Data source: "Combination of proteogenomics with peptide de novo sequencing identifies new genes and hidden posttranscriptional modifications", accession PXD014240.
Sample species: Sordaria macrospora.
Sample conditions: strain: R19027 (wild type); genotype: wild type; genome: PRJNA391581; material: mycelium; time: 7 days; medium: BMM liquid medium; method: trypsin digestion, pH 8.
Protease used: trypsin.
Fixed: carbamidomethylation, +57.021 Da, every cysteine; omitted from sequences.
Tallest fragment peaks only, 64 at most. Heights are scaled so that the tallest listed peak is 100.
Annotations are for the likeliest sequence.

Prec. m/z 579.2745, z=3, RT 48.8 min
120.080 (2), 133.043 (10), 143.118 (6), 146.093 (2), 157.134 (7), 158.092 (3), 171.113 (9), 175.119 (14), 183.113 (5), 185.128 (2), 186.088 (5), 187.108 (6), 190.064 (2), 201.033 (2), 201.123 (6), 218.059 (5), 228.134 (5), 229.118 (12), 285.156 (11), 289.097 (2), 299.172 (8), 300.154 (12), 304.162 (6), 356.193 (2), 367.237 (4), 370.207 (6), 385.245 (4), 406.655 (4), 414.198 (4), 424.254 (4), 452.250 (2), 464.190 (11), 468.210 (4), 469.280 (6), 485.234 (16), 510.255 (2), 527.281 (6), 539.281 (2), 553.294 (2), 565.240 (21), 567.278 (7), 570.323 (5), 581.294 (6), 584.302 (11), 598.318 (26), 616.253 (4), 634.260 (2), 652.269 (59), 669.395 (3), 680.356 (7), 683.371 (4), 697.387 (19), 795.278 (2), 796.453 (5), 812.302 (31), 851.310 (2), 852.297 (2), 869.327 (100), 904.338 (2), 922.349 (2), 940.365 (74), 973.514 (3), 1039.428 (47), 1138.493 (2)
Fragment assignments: 175.12 y1, 304.16 y2, 464.19 y3, 565.24 y4, 652.27 y5, 812.30 y6, 406.66 y6++, 869.33 y7, 940.37 y8, 1039.43 y9, 1138.49 y10, 229.12 b2, 300.15 b3, 527.28 b5, 598.32 b6, 697.39 b7, 796.45 b8, 158.09 y1-NH3, 634.26 y5-H2O, 795.28 y6-NH3, 851.31 y7-H2O, 852.30 y7-NH3, 922.35 y8-H2O, 510.26 b5-NH3, 581.29 b6-NH3, 680.36 b7-NH3, 201.12 a2, 570.32 a6, 669.40 a7, 143.12 internal AV-CO, 157.13 internal AI-CO, 171.11 internal AV, 185.13 internal AI, 186.09 internal NA, 190.06 internal GC-CO, 218.06 internal GC, 228.13 internal IN, 285.16 internal NAV, 289.10 internal AGC, 299.17 internal AIN, 370.21 internal AINA, 414.20 internal DAIN, 133.04 immonium C(cam)
Interpretation: LDAINAVVAGCSTCER
Reliability: near certain, 99%
Modified residues: only the fixed ones
Molecular formula: C69H118N22O26S2
Theoretical neutral mass: 1734.8029 Da
Precursor mass error: -0.7 ppm
Explained intensity: 86%
Cleavages seen: 13 of 15
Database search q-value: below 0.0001
Protein: Uncharacterized protein (SMACR_06038, A0A8S8ZFW5)
Position in protein: 158-173
Organism: Sordaria macrospora